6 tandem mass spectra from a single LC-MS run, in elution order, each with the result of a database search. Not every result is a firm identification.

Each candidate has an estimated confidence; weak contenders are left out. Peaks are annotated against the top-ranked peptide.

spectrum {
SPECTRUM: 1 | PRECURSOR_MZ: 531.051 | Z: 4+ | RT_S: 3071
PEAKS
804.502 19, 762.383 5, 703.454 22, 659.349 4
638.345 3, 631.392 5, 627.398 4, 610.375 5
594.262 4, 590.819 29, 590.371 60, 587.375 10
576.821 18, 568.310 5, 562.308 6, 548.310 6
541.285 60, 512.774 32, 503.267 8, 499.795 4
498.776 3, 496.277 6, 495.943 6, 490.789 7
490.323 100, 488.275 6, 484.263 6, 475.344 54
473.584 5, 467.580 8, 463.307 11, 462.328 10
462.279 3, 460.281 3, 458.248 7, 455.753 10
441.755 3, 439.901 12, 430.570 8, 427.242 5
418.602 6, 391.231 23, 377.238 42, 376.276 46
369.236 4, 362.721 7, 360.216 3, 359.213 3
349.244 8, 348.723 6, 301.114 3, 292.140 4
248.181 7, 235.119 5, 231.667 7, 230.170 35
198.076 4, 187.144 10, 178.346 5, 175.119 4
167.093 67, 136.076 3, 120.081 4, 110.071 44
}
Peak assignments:
110.071  imm(H)
120.081  imm(F)
230.170  whole tag
235.119  int(PH)
301.114  int(ENG)
349.244  a1
362.721  b4(2+)
376.276  y1
377.238  b1
427.242  b5(2+)
439.901  b9(3+)
462.328  a2
473.584  b10(3+)
475.344  y2
484.263  b6(2+)
490.323  b2
490.789  y6-H2O(2+)
499.795  y6(2+)
512.774  b7(2+)
562.308  b8(2+)
587.375  b3
590.371  y3
659.349  b9(2+)
703.454  y4
804.502  y5
Putative peptide: [+229.1629]-FIPHENGVH[+57.0215]TIDVK[+229.1629] - 0.35; alternatively [+229.1629]-FIPH[+57.0215]ENGVHTIDVK[+229.1629] - 0.35
The fragments leave the site open.

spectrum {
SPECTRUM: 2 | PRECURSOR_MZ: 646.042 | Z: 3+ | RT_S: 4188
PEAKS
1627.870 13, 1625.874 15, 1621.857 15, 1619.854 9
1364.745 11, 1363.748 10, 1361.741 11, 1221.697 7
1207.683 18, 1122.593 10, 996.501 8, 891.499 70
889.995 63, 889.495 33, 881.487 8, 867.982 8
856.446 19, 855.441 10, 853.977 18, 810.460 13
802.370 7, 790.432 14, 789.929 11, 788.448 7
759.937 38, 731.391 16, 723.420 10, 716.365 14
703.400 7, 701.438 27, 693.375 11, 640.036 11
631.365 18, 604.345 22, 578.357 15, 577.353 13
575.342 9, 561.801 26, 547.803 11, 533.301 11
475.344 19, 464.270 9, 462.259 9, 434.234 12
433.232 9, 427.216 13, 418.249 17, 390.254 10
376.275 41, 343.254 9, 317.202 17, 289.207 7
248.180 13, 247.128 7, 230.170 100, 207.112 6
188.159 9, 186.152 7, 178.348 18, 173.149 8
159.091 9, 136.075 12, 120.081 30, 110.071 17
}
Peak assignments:
230.170  whole tag
289.207  a1
317.202  b1
376.275  y1
390.254  a2
418.249  b2
475.344  y2
640.036  precursor-H2O(3+)
723.420  y4
759.937  y12(2+)
810.460  y13(2+)
1221.697  y9
Putative peptide: [+229.1629]-STPVTSAVQIPEVK[+229.1629] + a sodium ion in place of a proton (+21.982 Da) (site open) - 0.40

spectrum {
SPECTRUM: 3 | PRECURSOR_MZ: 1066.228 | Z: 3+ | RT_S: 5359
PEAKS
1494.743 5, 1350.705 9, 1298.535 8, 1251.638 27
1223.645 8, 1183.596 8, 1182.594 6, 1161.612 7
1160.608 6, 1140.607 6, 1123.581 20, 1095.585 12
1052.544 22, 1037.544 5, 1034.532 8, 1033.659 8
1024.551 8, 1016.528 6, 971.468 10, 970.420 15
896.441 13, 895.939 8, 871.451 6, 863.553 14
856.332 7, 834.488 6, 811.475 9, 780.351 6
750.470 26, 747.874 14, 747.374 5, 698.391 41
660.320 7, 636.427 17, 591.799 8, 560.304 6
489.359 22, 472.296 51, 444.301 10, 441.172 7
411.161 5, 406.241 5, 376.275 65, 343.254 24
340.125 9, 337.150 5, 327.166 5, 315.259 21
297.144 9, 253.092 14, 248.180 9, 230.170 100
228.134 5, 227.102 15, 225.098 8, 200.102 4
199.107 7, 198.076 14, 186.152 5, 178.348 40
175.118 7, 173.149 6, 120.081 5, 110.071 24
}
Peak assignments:
110.071  imm(H)
120.081  imm(F)
199.107  int(EP-CO)
200.102  int(AQ)
225.098  int(SH)
227.102  int(EP)
228.134  int(QV)
230.170  whole tag
253.092  int(HD)
315.259  a1
340.125  int(SHD)
343.254  b1
376.275  y1
411.161  int(SHDA)
441.172  int(TSHD)
444.301  a2
472.296  b2
489.359  y2
636.427  y3
698.391  b4
750.470  y4
811.475  b5
863.553  y5
895.939  b15(2+)
896.441  b15(2+) 13C
1024.551  a8
1033.659  y7
1034.532  b8-H2O
1052.544  b8
1095.585  a9
1123.581  b9
1223.645  a10
1251.638  b10
1350.705  b11
Putative peptide: [+229.1629]-IEPELD[-18.0106]GSAQVTSHDASTNGLINFIK[+229.1629] - 0.75; alternatively [+229.1629]-IEPELDGS[-18.0106]AQVTSHDASTNGLINFIK[+229.1629] - 0.15
The fragments leave the site open.

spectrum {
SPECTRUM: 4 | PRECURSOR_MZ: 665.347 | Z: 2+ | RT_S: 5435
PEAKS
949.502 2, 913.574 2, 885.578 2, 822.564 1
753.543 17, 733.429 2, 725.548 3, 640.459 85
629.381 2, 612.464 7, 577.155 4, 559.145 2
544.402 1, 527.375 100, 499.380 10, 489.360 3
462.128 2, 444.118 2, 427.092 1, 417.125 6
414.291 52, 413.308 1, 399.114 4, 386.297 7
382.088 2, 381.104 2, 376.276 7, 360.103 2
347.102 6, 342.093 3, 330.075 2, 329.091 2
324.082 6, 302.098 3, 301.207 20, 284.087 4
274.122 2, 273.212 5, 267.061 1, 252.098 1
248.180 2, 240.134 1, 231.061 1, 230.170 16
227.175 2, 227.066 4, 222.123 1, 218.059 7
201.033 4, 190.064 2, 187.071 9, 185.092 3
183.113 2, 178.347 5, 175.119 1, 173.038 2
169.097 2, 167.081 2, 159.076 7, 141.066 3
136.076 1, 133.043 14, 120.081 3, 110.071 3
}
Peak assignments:
133.043  imm(C(cam))
159.076  int(GE-CO)
187.071  int(GE)
190.064  int(C[+57.0215]G-CO)
218.059  int(C[+57.0215]G)
227.175  int(LL)
230.170  whole tag
231.061  y2
273.212  a1
274.122  int(LC[+57.0215])
284.087  int(GED-H2O)
301.207  b1
302.098  int(GED)
329.091  int(C[+57.0215]GE-H2O)
342.093  y3-H2O
347.102  int(C[+57.0215]GE)
360.103  y3
386.297  a2
399.114  y4-H2O
414.291  b2
417.125  y4
462.128  int(C[+57.0215]GED)
499.380  a3
527.375  b3
559.145  y5-H2O
577.155  y5
612.464  a4
640.459  b4
725.548  a5
753.543  b5
885.578  a6
913.574  b6
Putative peptide: [+229.1629]-ALLLLC[+57.0215]GEDD[-18.0106] - 0.45; alternatively [+229.1629]-ALLLLC[+57.0215]GED[-18.0106]D - 0.40
The fragments leave the site open.

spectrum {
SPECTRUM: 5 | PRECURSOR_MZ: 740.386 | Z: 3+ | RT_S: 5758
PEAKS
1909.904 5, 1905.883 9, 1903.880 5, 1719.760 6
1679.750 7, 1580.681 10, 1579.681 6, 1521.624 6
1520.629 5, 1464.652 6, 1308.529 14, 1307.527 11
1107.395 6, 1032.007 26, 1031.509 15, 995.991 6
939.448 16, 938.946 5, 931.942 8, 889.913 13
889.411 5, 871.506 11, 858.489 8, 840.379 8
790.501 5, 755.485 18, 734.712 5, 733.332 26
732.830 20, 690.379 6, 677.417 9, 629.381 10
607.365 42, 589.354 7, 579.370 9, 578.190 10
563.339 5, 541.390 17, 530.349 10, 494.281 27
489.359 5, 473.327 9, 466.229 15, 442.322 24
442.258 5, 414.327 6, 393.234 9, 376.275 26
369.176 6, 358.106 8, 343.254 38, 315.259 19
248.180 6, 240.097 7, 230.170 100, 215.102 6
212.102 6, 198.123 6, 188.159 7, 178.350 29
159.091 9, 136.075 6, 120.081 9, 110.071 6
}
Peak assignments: nothing assigned
Putative peptide: no reliable match

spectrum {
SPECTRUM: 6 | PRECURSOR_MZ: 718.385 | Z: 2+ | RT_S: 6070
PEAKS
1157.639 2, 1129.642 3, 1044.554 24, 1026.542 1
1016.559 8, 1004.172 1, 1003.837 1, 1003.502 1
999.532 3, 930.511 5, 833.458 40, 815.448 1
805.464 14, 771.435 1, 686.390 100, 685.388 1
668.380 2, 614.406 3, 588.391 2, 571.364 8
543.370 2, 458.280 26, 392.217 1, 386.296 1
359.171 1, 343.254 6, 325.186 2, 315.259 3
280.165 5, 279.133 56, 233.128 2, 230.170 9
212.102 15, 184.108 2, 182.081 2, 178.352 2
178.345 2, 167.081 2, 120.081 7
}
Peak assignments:
120.081  imm(F)
182.081  y1
184.108  int(PN-CO)
212.102  int(PN)
230.170  whole tag
279.133  y2
315.259  a1
325.186  int(PNL)
343.254  b1
359.171  int(FPN)
392.217  y3
458.280  b2
543.370  a3
571.364  b3
668.380  b4-H2O
686.390  b4
805.464  a5
815.448  b5-H2O
833.458  b5
930.511  b6
1016.559  a7
1026.542  b7-H2O
1044.554  b7
1129.642  a8
1157.639  b8
Putative peptide: [+229.1629]-LDLDFPNLPY - 0.99

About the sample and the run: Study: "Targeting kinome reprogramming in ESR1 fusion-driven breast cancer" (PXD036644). Organisms in this study: Homo sapiens and Mus musculus. Recorded for this sample: material: patient-derived xenograft tumor; clinical group: ER-positive breast cancer; fraction: 05. Protease: trypsin. MS2 spectra: HCD, acquired on LTQ Orbitrap.